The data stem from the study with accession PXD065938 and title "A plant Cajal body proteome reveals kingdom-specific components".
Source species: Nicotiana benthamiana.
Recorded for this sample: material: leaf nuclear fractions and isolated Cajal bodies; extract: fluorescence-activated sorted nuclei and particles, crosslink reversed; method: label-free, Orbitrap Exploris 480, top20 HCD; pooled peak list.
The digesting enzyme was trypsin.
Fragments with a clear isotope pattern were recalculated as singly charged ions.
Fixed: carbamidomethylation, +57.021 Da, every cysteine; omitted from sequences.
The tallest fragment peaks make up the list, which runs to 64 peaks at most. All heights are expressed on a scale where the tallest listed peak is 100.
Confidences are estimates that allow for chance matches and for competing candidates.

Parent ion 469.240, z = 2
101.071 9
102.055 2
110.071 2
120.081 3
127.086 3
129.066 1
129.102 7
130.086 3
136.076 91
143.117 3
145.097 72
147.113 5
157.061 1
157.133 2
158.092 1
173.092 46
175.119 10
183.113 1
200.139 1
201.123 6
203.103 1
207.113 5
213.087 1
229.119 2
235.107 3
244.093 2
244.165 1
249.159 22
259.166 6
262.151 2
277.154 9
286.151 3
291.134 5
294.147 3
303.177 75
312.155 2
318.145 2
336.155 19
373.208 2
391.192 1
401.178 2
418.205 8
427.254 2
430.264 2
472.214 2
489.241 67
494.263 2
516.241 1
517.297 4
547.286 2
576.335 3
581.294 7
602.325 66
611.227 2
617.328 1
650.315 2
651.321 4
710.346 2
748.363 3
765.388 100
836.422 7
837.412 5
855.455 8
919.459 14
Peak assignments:
mz,ion
175.119,y1
303.177,y2
418.205,y3
489.241,y4
602.325,y5
765.388,y6
836.422,y7
173.092,b2
336.155,b3
158.092,y1-NH3
286.151,y2-NH3
401.178,y3-NH3
472.214,y4-NH3
748.363,y6-NH3
318.145,b3-H2O
145.097,a2
207.113,internal AY-CO
235.107,internal AY
244.093,internal DQ
249.159,internal YL-CO
277.154,internal YL
101.071,imm. Q
136.076,imm. Y
Top candidate: TAYLADQR - 99%
Intensity explained: 83%
Precursor neutral mass: 936.465 Da
Residues whose order the peaks leave open: none